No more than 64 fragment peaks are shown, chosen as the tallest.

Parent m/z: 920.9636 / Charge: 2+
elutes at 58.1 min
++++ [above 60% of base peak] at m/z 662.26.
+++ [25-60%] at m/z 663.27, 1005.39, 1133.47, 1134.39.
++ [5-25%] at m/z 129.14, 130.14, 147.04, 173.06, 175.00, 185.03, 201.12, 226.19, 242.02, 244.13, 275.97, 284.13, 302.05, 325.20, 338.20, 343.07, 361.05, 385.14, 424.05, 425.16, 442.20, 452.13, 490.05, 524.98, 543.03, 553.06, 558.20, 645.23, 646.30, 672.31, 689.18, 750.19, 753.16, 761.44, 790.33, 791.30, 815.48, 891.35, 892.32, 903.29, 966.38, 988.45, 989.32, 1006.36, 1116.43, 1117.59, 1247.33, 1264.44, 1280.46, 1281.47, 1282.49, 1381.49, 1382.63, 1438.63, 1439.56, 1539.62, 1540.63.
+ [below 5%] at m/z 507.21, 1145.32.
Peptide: SLTTGTFQNTQPLNYR
Match confidence: confident
Next best: -
Chemical formula: C80H125N23O27
Cleavages seen: 13 of 15
From protein: Aldehyde dehydrogenase 9 family member A1 S homeolog (aldh9a1.S, Q7ZXX4)
Organism: Xenopus laevis
Observed mass: 1839.913 Da
Interpreted peaks:
  173.06 a2+
  175.00 y1+
  201.12 b2+
  284.13 b3-H2O+
  302.05 b3+
  338.20 y2+
  385.14 b4-H2O+
  442.20 b5-H2O+
  452.13 y3+
  543.03 b6-H2O+
  558.20 y9-H2O++
  645.23 y5-NH3+
  662.26 y5+
  663.27 y5+ isotope
  761.44 y13-H2O++
  790.33 y6+
  791.30 y6+ isotope
  891.35 y7+
  892.32 y7+ isotope
  988.45 y8-NH3+
  989.32 y8-NH3+ isotope
  1005.39 y8+
  1006.36 y8+ isotope
  1116.43 y9-NH3+
  1117.59 y9-NH3+ isotope
  1133.47 y9+
  1134.39 y9+ isotope
  1280.46 y10+
  1281.47 y10+ isotope
  1381.49 y11+
  1382.63 y11+ isotope
  1438.63 y12+
  1539.62 y13+
  1540.63 y13+ isotope

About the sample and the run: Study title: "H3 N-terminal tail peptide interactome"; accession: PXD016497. This sample is of Xenopus laevis origin. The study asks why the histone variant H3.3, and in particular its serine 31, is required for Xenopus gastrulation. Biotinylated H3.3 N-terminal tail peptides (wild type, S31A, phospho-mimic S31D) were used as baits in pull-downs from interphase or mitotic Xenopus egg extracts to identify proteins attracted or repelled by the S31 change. Streptavidin beads carrying biotinylated H3.3 tail peptides incubated with interphase or mitotic egg extracts, washed, on-bead trypsin/LysC digestion, C18 StageTip desalting; RSLCnano nanoLC coupled to an Orbitrap Fusion Tribrid; Sequest HF search (Proteome Discoverer). Conditions of this sample: material: egg extract; extract: biotinylated H3.3 N-terminal tail peptide pull-down, streptavidin beads. The proteins had been digested by trypsin. Frag. method: HCD. Expect fragment mass errors of up to 0.5 m/z.